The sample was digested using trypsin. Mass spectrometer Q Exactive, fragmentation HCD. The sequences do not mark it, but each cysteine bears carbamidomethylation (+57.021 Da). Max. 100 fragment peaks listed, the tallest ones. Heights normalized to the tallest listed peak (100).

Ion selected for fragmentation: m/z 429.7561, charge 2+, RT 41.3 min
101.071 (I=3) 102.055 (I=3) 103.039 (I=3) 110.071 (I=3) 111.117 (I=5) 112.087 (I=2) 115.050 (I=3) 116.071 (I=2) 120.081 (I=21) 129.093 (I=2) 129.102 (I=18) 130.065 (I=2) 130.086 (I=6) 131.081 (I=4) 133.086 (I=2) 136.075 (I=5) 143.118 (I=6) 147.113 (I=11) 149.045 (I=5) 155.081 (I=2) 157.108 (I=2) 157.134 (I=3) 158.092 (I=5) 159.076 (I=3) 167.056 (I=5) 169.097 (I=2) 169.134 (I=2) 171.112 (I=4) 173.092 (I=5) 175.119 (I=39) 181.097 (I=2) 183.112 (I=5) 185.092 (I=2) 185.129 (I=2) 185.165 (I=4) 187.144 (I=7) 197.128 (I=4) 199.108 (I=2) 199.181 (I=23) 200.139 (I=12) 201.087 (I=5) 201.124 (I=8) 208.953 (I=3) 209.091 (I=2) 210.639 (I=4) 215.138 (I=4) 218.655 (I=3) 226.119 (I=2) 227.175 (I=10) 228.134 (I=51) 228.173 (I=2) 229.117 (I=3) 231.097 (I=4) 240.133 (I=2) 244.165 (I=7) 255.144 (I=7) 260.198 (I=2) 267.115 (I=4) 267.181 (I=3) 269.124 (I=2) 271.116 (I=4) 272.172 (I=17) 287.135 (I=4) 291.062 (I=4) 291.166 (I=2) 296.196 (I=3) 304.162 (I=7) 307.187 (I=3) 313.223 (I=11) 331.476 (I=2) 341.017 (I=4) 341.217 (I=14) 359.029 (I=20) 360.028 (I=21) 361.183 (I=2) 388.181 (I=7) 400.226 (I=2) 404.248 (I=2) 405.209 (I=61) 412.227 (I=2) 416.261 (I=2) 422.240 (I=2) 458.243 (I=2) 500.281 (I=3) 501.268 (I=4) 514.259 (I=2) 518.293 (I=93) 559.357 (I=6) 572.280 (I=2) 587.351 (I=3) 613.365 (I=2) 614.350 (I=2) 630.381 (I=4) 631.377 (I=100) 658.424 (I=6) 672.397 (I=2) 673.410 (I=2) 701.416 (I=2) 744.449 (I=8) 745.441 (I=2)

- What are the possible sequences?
  GGILITER
ID confidence: firm

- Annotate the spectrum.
  631.377 y5+
518.293 y4+
405.209 y3+
228.134 b3+
175.119 y1+
199.181 int IL-CO
341.217 b4+
200.139 a3+
313.223 a4+
227.175 int IL
304.162 y2+
388.181 y3-NH3+
187.144 int IT-CO
143.118 int GI-CO
158.092 y1-NH3+
231.097 int TE
287.135 y2-NH3+
197.128 int IT-H2O
501.268 y4-NH3+
171.112 int GI
215.138 int IT
115.050 b2+
307.187 y5-H2O++
500.281 y4-H2O+
102.055 Imm-E
614.350 y5-NH3+
613.365 y5-H2O+
157.108 y1-H2O+
112.087 Imm-R-NH3

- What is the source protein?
  DNA mismatch repair protein Msh2 (Msh2, P43247), residues 220 to 227.

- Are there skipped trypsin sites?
  The peptide contains none.

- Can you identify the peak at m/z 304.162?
  m/z 304.162 is assigned as y2+, that is, the last 2 residues (ER), charge 1+.